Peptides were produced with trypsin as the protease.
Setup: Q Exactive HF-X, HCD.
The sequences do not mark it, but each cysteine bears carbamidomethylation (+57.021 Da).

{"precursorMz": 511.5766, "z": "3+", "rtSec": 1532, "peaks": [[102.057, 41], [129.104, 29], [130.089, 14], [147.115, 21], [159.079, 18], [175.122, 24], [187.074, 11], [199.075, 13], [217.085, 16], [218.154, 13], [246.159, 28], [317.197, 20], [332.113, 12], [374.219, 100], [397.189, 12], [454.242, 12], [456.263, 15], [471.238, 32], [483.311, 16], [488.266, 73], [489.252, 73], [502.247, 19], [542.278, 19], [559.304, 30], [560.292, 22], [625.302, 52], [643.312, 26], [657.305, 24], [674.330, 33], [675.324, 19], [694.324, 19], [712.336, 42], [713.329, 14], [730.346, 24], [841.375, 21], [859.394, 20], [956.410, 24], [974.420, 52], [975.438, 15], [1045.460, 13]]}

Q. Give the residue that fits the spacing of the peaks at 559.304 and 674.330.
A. Spacing 115.026 -> aspartate (D), residue mass 115.027.

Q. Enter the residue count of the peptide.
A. A total of 14 residues.

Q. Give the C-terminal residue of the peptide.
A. Arginine (R)

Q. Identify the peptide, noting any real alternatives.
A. EERLDSEDANGAAR
Certainty: confident

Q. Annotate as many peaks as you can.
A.
| m/z | ion |
|---|---|
| 102.057 | a1 |
| 159.079 | DA-CO internal |
| 175.122 | y1 |
| 187.074 | DA internal |
| 199.075 | SE-H2O internal |
| 217.085 | SE internal |
| 246.159 | y2 |
| 317.197 | y3 |
| 332.113 | DSE internal |
| 374.219 | y4 |
| 397.189 | b3-H2O |
| 471.238 | y5-NH3 |
| 488.266 | y5 |
| 542.278 | y6-NH3 |
| 559.304 | y6 |
| 625.302 | b5-H2O |
| 643.312 | b5 |
| 657.305 | y7-NH3 |
| 674.330 | y7 |
| 712.336 | b6-H2O |
| 713.329 | b6-NH3 |
| 730.346 | b6 |
| 841.375 | b7-H2O |
| 859.394 | b7 |
| 956.410 | b8-H2O |
| 974.420 | b8 |
| 1045.460 | b9 |

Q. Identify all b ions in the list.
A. b5, b6, b7, b8 and b9.

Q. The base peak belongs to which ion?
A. The m/z 374.219 peak is y4, meaning the last 4 residues (GAAR), charge 1+.

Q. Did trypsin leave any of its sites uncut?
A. 1, after R3.